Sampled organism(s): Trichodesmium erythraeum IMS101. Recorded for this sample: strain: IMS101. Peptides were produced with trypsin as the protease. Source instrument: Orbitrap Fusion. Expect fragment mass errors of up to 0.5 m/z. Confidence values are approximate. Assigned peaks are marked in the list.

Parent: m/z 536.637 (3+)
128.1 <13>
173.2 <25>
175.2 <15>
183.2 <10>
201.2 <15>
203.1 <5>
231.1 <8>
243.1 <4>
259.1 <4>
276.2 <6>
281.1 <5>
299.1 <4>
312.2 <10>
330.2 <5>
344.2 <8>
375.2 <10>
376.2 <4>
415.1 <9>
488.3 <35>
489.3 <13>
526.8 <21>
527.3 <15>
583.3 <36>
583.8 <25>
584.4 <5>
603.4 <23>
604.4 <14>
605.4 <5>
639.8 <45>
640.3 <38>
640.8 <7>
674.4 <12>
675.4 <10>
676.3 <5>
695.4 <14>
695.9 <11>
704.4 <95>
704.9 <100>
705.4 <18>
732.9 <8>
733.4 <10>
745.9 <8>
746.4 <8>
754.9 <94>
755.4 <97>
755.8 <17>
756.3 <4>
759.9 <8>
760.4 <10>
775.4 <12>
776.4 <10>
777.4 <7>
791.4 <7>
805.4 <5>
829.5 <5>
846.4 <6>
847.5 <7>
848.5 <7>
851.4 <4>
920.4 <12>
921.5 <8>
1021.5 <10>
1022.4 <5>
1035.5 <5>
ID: not identified
Measured neutral mass: 1606.889 Da